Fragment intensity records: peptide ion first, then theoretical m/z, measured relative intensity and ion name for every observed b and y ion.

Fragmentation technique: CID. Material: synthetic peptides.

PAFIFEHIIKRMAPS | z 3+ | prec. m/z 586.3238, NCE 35
169.097   230 "b2"
203.103   230 "y2"
316.166   690 "b3"
401.734   345 "y7^2"
421.713   690 "b7^2"
429.250   230 "b4"
458.276   345 "y8^2"
478.255   460 "b8^2"
526.805   1379 "y9^2"
534.797   1149 "b9^2"
561.281   574 "y5"
664.861   2873 "y11^2"
676.896   460 "b11^2"
689.376   345 "y6"
705.361   230 "b6"
721.403   2758 "y12^2"
742.416   345 "b12^2"
777.934   1264 "b13^2"
794.937   10000 "y13^2"
802.460   805 "y7"
826.461   230 "b14^2"
830.456   3793 "y14^2"
842.420   345 "b7"
915.544   230 "y8"
955.504   230 "b8"

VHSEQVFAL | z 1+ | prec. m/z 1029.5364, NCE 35
324.167   100 "b3"
453.209   200 "b4"
577.334   100 "y5"
581.268   1300 "b5"
680.336   5000 "b6"
706.377   200 "y6"
793.409   400 "y7"
827.405   5801 "b7"
898.442   10000 "b8"
930.468   300 "y8"

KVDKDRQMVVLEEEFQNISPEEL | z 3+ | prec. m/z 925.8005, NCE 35
343.198   100 "b3"
487.240   1801 "y4"
501.263   100 "b8^2"
550.798   500 "b9^2"
574.272   1700 "y5"
586.320   300 "b5"
600.332   800 "b10^2"
656.874   900 "b11^2"
687.356   100 "y6"
721.395   900 "b12^2"
785.917   600 "b13^2"
801.399   200 "y7"
850.438   700 "b14^2"
870.479   100 "b7"
988.001   1300 "b16^2"
1045.023   800 "b17^2"
1076.526   200 "y9"
1095.541   200 "y18^2"
1101.565   7998 "b18^2"
1145.081   10000 "b19^2"
1193.607   200 "b20^2"
1217.102   300 "y20^2"
1258.129   1600 "b21^2"
1322.650   400 "b22^2"
1324.150   300 "y22^2"
1334.611   100 "y11"
1463.654   200 "y12"
1576.738   100 "y13"